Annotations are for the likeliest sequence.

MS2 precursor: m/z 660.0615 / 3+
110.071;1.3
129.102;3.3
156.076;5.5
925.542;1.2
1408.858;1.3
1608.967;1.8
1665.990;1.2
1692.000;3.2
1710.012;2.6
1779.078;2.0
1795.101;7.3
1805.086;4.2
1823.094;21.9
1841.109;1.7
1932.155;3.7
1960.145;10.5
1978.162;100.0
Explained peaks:
mz,ion
156.076,y1
925.542,b7
1408.858,b11
1608.967,b13
1710.012,b14
1823.094,b15
1692.000,b14-H2O
1805.086,b15-H2O
1795.101,a15
1978.162,parent
110.071,imm H
ID: ARRLIWEKNLKTVTLH (confidence 0.90)
Precursor mass error: -0.5 ppm | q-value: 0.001 | Protein match: Cathepsin S (CTSS, P25326) | Order taken from the database: A1-E7, K8-K11, T12-V13

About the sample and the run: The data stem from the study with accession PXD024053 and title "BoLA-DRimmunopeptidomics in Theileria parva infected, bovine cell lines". Organism(s): Bos taurus. No protease digestion was performed before the peptides were measured.